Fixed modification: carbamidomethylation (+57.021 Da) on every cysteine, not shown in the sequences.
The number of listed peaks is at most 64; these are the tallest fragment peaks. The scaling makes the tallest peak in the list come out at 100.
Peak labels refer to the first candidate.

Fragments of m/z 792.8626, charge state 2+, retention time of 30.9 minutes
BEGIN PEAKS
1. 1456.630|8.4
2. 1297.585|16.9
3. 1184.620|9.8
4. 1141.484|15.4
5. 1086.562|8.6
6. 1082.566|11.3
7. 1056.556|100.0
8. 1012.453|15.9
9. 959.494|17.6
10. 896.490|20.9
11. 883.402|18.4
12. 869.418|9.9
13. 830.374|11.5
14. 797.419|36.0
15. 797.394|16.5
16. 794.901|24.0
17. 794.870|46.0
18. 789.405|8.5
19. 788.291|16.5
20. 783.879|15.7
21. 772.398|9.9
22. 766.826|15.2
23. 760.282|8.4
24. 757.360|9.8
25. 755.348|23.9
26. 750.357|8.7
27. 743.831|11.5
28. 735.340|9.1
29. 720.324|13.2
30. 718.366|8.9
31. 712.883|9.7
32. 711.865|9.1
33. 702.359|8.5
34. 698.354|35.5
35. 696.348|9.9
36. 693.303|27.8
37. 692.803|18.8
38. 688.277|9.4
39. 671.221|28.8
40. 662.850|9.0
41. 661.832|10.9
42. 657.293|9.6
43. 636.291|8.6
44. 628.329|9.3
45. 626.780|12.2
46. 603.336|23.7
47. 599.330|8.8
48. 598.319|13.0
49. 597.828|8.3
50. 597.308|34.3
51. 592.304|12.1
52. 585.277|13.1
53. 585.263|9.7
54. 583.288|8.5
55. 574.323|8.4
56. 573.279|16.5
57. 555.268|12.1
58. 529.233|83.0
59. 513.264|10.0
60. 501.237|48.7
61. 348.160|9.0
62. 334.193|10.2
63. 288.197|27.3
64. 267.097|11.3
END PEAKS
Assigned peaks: 755.348 (y5), 883.402 (y6 +Q), 1012.453 (y7 +E), 1141.484 (y8 +E), 692.803 (y10^2 +DK), 573.279 (b5), 830.374 (b7 +EQ), 626.780 (b10^2 +YMQ), 555.268 (b5-18), 693.303 (y10^2 isotope)
Proposed peptides:
1. SLDKEEQYMQWK, fairly confident, 90%
Mods: none; Formula: C70H105N17O23S; Precursor mass error: -11.6 ppm; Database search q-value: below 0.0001; Observed mass: 1583.711 Da; Termini: one end was not made by the enzyme; Residues the ladder does not order: S1-L2, D3-K4, Y8-Q10, W11-K12

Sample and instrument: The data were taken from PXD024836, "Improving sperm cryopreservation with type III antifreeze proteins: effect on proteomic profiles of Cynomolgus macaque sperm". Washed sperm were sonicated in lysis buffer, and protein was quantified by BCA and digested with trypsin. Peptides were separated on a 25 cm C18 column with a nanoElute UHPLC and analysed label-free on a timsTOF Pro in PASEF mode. The sample: organism: Macaca fascicularis; material: sperm. Digestion protease: trypsin. The instrument used was timsTOF Pro.